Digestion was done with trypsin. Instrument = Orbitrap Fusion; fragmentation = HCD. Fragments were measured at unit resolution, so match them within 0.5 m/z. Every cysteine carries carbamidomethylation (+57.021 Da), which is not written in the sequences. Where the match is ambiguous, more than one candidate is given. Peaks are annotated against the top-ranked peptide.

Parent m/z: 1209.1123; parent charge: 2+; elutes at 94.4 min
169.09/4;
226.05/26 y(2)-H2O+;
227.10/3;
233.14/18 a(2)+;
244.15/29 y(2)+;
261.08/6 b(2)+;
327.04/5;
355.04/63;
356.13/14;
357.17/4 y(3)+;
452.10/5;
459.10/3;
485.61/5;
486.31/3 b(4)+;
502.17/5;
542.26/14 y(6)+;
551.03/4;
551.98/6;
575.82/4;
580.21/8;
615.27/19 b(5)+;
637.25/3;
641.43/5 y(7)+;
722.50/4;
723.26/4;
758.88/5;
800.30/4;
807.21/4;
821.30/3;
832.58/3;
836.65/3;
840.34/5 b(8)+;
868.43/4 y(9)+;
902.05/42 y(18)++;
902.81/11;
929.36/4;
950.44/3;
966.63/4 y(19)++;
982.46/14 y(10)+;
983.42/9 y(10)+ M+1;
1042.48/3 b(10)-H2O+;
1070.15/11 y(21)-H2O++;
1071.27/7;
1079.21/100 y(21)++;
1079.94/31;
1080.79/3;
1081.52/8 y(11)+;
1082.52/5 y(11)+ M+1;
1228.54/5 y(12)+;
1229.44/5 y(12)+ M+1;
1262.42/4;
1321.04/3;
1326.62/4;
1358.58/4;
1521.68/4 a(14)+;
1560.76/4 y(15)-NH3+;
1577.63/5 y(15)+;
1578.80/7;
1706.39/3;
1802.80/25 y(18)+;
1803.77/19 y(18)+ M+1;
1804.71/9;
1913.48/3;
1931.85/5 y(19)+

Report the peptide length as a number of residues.
Its length is 23 residues.

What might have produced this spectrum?
M[+15.9949]IPQEPGAGYEFVNNIVGGAIPK
Chance of being right: 99%